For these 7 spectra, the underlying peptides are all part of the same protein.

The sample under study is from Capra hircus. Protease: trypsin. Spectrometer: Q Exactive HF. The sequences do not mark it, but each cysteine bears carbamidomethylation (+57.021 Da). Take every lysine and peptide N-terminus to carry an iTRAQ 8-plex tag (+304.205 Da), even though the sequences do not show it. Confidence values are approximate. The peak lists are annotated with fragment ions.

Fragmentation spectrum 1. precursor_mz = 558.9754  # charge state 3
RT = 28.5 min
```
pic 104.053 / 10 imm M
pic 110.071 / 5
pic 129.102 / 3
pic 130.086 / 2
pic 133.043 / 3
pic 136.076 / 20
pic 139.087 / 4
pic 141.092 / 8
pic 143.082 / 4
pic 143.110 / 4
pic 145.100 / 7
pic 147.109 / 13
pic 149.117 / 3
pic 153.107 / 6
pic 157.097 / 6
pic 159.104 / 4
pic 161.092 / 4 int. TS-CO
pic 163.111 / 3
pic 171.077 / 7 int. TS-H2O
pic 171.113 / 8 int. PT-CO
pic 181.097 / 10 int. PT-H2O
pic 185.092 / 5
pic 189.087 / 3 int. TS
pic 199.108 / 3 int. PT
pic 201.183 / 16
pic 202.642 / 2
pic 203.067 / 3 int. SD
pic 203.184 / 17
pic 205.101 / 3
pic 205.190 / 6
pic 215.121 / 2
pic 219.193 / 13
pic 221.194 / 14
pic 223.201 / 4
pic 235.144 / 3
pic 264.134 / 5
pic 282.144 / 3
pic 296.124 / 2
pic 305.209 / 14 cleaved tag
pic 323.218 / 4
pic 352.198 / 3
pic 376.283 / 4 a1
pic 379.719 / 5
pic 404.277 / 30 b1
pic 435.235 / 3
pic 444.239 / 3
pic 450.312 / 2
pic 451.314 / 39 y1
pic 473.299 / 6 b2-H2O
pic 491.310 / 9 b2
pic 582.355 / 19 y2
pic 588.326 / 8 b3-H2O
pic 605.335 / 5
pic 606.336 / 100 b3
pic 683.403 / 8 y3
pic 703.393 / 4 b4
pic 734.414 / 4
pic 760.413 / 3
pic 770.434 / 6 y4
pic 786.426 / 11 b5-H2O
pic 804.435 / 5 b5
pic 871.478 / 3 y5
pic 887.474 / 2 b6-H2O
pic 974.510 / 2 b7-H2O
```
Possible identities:
1) VSDPTTSTMK - 0.99

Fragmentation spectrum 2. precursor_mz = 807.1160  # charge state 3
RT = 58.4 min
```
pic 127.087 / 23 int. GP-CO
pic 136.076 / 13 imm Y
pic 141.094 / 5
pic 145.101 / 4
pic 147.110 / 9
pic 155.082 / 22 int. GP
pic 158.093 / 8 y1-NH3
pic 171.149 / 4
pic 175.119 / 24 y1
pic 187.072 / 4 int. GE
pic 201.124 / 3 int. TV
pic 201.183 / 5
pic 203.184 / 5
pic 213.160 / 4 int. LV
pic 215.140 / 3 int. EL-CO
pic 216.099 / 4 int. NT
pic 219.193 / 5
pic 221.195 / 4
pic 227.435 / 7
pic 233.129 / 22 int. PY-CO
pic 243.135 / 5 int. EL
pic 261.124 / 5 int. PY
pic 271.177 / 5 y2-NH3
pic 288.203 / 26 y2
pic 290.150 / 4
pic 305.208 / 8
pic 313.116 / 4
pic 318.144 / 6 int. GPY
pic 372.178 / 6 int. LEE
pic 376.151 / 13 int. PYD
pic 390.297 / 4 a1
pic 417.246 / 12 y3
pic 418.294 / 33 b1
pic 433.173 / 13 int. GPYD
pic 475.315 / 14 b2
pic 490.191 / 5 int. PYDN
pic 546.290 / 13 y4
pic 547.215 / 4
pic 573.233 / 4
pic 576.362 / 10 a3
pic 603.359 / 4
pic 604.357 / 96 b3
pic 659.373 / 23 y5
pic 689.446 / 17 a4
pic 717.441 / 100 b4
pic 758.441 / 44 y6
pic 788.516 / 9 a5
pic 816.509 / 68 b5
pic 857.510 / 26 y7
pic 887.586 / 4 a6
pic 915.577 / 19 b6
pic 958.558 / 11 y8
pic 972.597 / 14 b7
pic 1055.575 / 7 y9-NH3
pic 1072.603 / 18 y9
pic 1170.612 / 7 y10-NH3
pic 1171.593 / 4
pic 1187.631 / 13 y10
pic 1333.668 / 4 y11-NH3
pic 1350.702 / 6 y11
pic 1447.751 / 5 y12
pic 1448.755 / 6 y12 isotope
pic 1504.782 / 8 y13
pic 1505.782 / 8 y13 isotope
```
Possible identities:
1) LGELVVGPYDNTVVLEELR - 0.99

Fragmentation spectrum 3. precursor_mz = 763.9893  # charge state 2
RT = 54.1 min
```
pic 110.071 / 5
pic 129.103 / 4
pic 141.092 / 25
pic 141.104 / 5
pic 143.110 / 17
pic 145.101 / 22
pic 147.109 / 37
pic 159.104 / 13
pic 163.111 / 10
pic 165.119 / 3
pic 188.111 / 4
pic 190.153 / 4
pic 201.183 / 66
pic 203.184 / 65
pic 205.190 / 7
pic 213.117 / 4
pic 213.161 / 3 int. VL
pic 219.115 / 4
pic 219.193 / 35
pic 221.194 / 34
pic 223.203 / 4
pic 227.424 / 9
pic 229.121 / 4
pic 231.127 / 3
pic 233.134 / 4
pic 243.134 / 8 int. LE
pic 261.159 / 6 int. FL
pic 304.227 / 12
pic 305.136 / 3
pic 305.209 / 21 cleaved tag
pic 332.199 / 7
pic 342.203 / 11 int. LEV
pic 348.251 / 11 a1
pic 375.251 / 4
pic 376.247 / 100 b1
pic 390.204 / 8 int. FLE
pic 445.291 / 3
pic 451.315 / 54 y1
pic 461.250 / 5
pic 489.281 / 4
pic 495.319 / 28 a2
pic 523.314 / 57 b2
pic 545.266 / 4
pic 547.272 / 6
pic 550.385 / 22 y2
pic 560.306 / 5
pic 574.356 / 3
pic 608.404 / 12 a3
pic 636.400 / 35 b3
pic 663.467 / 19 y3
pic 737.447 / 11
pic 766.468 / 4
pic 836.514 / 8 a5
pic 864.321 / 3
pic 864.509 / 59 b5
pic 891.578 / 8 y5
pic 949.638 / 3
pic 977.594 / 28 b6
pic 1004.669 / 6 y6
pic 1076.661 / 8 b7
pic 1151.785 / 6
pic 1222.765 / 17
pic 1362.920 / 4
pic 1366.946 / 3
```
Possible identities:
1) AFLEVLVK - 0.98

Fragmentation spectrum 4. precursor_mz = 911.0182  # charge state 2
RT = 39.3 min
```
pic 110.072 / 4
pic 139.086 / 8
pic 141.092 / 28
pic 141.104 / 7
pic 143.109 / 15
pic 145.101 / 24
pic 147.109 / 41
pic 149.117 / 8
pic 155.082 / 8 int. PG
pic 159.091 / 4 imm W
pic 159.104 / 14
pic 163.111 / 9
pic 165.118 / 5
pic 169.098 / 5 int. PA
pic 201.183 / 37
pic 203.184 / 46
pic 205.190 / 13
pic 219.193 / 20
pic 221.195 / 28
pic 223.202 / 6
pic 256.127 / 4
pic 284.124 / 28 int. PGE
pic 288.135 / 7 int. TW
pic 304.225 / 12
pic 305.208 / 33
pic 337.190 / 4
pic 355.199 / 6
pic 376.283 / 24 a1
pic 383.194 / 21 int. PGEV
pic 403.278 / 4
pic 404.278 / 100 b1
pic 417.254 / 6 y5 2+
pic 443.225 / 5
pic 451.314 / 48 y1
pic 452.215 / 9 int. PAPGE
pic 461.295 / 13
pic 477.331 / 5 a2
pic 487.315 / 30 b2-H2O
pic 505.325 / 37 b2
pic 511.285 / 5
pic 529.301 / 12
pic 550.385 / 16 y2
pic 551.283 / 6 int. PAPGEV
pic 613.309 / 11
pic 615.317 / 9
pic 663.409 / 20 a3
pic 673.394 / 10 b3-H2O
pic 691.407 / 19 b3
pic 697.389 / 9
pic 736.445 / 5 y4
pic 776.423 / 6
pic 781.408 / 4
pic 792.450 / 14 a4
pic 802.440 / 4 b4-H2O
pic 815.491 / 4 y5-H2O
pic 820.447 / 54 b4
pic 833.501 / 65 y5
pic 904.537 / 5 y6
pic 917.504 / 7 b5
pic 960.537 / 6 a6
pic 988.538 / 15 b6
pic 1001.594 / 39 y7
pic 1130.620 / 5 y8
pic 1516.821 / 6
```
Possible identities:
1) VTWEPAPGEVK - 0.99

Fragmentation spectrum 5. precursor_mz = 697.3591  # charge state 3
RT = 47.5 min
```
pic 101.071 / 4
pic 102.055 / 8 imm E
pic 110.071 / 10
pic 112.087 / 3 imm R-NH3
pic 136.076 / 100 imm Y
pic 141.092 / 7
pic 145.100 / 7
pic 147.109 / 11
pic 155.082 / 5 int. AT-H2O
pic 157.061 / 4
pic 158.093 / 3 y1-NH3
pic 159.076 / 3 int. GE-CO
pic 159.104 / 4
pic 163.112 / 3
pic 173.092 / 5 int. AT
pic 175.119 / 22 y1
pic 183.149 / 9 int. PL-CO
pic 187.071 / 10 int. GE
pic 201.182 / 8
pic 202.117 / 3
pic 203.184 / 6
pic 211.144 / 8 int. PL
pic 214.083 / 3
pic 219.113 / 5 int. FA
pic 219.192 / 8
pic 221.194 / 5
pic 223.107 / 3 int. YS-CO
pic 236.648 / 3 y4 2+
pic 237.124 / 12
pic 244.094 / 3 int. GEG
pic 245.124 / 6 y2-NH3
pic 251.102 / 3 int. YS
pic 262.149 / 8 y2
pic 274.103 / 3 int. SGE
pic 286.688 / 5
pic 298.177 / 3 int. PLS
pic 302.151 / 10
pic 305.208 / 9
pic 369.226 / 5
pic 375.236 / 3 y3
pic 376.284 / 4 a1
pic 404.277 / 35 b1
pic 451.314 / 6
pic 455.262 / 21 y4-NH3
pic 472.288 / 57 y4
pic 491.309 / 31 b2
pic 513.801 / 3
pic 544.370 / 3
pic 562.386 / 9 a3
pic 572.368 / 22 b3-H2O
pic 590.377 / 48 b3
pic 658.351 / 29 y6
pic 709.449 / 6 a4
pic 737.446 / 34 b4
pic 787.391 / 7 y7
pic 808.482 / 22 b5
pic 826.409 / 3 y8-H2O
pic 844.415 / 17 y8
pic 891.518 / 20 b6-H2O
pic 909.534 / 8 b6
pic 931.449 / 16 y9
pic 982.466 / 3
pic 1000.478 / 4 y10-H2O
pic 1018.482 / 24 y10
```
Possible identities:
1) VSVFATYSSGEGEPLSR - 0.99

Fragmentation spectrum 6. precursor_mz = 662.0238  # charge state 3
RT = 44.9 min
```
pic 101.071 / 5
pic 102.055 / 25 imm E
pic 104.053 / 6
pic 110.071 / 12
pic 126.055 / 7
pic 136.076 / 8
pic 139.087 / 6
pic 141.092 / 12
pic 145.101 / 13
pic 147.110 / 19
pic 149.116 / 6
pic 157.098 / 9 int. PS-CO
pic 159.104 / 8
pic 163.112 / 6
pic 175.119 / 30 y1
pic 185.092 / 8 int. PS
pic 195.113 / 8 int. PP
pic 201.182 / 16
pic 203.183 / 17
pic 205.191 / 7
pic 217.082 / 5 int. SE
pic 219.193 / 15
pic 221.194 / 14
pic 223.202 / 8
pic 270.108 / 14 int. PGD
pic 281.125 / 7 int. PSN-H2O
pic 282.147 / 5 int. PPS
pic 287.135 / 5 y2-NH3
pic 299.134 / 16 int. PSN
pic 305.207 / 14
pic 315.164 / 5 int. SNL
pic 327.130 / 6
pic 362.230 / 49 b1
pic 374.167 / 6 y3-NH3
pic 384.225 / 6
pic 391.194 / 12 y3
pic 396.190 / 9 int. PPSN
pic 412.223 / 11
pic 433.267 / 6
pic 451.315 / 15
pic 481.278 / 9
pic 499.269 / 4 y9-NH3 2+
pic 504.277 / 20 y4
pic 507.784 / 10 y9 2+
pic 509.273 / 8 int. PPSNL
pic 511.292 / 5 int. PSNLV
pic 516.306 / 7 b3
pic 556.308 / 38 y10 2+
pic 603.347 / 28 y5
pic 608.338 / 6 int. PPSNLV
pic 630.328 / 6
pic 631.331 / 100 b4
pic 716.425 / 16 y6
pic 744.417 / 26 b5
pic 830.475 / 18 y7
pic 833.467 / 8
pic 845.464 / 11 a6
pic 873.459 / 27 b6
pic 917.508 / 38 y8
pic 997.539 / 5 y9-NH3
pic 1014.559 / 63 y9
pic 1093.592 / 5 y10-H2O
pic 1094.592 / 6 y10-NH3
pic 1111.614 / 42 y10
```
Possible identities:
1) GPGDLEPPSNLVLSER - 0.99

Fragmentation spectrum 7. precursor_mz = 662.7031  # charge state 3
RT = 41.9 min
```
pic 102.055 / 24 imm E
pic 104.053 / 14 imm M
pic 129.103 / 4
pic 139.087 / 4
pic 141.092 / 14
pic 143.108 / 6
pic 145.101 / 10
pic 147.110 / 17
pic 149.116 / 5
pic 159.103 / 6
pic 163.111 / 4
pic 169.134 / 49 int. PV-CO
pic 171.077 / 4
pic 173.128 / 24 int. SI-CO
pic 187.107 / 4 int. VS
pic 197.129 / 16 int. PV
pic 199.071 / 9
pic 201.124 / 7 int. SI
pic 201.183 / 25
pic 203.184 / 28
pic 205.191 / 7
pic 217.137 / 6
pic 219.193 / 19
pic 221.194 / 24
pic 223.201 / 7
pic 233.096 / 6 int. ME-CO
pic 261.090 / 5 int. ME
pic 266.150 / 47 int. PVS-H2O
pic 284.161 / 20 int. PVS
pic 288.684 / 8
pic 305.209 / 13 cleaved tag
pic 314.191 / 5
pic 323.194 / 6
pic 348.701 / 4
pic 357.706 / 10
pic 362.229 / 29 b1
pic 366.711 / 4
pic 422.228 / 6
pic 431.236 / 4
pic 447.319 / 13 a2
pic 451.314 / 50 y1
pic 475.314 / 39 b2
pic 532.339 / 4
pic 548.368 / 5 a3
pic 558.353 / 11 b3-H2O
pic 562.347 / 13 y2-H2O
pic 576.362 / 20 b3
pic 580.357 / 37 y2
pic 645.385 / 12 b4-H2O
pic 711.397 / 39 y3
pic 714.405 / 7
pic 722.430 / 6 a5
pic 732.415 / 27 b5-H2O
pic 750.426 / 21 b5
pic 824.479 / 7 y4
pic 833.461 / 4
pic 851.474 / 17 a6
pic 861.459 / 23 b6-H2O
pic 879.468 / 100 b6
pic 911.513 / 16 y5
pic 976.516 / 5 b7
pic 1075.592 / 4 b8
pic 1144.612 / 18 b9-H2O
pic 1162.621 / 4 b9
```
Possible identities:
1) GLTSSEPVSIMEK - 0.99

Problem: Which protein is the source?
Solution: Collagen type XII alpha 1 chain (COL12A1, A0A452F8J7).